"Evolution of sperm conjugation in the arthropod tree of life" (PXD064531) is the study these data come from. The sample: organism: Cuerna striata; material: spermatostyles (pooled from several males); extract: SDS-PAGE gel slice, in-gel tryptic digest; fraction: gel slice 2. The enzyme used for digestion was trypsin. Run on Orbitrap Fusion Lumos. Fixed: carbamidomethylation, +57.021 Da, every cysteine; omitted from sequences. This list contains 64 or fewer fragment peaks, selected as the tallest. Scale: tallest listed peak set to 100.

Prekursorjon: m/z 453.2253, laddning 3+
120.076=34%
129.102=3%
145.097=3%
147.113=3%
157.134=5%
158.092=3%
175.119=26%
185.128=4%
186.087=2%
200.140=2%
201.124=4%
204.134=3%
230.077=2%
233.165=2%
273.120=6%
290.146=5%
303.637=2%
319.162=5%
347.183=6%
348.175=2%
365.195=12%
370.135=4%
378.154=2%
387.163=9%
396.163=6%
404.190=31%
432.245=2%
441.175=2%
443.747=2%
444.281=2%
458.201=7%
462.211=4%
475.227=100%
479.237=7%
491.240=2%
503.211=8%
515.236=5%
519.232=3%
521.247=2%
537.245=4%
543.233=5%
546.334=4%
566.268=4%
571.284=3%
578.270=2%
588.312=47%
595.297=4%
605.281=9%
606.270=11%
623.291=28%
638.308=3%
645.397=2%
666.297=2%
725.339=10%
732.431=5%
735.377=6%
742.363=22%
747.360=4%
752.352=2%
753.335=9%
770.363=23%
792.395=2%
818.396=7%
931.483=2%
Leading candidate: NLHNSGFLANDR 0.99
Modified residues: none | Calculated mass: 1356.6535 Da | Explained intensity: 74% | Bonds covered: 9 of 11 | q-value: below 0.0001 | Neutral mass: 1356.654 Da
Fragment ions: 475.227 (y4); 588.312 (y5); 404.190 (y3); 623.291 (b6); 175.119 (y1); 770.363 (b7); 742.363 (a7); 365.195 (b3); 606.270 (b6-NH3); 753.335 (b7-NH3); 387.163 (y3-NH3); 605.281 (b6-H2O); 479.237 (b4); 458.201 (y4-NH3); 347.183 (b3-H2O); 273.120 (y2-NH3); 396.163 (int(HNSG)); 735.377 (y6); 290.146 (y2); 157.134 (int(LA-CO)); 595.297 (a6); 566.268 (b5); 462.211 (b4-NH3); 185.128 (int(LA)); 158.092 (y1-NH3); 571.284 (y5-NH3); 752.352 (b7-H2O); 792.395 (y7); 200.140 (a2); 303.637 (b6-NH3++); 186.087 (int(AN)); 230.077 (int(ND))